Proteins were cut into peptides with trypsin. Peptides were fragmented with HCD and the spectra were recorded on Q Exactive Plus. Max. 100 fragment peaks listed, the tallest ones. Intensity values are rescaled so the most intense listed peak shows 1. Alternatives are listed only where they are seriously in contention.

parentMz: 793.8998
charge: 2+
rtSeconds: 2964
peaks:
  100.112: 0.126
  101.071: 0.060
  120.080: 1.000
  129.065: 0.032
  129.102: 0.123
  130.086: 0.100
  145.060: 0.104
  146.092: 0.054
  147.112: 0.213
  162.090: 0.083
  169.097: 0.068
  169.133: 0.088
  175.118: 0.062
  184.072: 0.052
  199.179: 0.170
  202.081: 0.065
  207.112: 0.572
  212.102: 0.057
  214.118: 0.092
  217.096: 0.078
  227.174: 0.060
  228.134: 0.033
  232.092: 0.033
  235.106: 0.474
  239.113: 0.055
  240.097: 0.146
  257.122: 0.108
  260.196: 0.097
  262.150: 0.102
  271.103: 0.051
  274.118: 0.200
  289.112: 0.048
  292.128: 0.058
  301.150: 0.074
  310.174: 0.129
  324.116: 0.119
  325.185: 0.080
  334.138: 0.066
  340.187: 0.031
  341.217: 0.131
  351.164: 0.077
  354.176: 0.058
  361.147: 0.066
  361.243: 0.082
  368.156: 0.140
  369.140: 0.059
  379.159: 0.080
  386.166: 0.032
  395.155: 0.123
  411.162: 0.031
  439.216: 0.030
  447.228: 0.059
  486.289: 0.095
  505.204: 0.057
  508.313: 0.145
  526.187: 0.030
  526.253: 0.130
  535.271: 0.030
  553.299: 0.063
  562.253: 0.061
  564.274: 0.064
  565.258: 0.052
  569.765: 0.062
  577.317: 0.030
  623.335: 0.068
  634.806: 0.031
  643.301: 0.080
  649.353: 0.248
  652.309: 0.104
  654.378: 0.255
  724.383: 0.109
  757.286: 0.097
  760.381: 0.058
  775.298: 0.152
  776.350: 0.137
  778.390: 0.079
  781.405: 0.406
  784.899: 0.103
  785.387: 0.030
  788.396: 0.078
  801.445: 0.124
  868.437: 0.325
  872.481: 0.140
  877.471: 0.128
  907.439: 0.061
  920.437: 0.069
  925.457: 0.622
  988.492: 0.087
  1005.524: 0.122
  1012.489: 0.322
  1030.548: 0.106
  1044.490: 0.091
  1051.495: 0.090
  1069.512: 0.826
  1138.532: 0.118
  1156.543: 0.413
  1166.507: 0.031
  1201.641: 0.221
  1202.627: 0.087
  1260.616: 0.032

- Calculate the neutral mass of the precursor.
  Take the m/z, subtract 1.00728, multiply what remains by 2, and you get 1585.785 Da.

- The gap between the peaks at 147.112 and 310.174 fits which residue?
  A difference of 163.062 is observed; it matches tyrosine (Y), residue mass 163.063.

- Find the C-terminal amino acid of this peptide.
  Lysine (K).

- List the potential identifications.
  QQEPVQVEPIEYK
ID confidence: 90%

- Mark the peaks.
  101.071: a1
129.102: y1-H2O
130.086: y1-NH3
147.112: y1
239.113: b2-H2O
240.097: b2-NH3
257.122: b2
310.174: y2
368.156: b3-H2O
369.140: b3-NH3
386.166: b3
439.216: y3
535.271: y4-NH3
564.274: b5-H2O
565.258: b5-NH3
649.353: y5
760.381: y6-H2O
778.390: y6
784.899: precursor-H2O++
785.387: precursor-NH3++
877.471: y7
920.437: b8-H2O
988.492: y8-NH3
1005.524: y8
1201.641: y10
1260.616: b11-NH3

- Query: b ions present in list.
  b2 and b3.